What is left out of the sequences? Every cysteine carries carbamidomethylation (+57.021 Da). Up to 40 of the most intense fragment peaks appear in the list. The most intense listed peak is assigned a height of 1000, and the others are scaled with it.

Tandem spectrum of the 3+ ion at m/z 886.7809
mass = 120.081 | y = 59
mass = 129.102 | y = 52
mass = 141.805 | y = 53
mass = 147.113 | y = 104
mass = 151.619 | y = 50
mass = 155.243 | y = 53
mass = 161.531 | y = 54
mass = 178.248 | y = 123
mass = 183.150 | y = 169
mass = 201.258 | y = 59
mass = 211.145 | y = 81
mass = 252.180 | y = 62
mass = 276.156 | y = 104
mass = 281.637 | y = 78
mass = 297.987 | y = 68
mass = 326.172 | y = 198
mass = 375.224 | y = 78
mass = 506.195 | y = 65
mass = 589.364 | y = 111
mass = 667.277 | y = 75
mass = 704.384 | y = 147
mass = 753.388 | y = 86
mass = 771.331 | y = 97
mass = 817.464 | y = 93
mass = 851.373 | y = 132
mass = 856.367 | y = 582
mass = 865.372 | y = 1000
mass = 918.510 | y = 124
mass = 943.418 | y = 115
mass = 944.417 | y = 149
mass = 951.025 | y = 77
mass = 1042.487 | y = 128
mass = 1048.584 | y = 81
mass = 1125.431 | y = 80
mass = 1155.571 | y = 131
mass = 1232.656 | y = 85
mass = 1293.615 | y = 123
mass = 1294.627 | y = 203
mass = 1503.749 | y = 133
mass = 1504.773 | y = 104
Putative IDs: {"YKEMDYIVLPIDMETIDTLVEK": "confident, 99%"}
Modifications: none | Monoisotopic mass: 2657.3220 Da | Mass error: -0.4 ppm | Share of listed intensity explained: 32% | Bonds covered: 12 of 21 | Protein: Vitellogenin-5 (vit-5, P06125) | Taxon: Caenorhabditis elegans | Precursor neutral mass: 2657.321 Da | Order not shown by the fragments: Y1-D5, Y6-I7, P10-I11, D12-E14, T18-L19
Labelled peaks:
326.172	internal PID
704.384	y6
1503.749	y13
1155.571	b9
1042.487	b8
918.510	y8
1293.615	y11
943.418	b7
589.364	y5
276.156	y2
147.113	y1
817.464	y7
375.224	y3
667.277	b5
129.102	y1-18

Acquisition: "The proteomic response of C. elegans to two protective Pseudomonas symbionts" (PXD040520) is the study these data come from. Material from Caenorhabditis elegans was analysed. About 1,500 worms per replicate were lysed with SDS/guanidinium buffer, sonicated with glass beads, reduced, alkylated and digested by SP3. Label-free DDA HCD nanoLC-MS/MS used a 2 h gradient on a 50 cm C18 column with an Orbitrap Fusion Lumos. Sample conditions: material: whole body; genotype: wild type; treatment: Escherichia coli OP50 (control); time: 12 h post L4 (young adult); medium: peptone-free medium plates. Protein digestion was performed with trypsin. The instrument was Orbitrap Fusion Lumos, and the fragmentation method was HCD.